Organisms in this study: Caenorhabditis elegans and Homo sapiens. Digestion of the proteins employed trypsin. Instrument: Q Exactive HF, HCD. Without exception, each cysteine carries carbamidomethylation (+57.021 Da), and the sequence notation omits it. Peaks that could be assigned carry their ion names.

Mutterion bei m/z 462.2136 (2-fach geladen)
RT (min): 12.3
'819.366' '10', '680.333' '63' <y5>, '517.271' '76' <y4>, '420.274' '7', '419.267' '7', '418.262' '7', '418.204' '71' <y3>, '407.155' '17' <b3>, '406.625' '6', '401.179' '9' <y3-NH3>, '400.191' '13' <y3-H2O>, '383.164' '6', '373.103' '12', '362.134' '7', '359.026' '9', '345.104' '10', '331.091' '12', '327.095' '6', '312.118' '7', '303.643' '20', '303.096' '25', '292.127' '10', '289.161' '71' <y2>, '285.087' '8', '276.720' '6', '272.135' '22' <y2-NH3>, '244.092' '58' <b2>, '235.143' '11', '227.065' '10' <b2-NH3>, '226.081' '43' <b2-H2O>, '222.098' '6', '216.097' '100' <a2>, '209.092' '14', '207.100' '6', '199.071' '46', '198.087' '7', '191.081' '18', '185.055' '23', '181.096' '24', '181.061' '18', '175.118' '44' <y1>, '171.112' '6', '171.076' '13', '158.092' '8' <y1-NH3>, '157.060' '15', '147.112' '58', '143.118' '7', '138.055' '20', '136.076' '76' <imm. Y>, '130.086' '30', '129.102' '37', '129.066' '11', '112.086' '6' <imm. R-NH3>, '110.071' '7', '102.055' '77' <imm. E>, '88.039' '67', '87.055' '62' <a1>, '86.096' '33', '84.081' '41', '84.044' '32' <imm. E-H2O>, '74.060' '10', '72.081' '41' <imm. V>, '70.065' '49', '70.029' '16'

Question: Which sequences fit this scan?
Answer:
- NEYVENR 0.99

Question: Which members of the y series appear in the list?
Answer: y1, y2, y3, y4 and y5.

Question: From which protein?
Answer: COX assembly mitochondrial protein 2 homolog (CMC2, Q9NRP2, Homo sapiens), residues 50 to 56.

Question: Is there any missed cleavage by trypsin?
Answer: None present.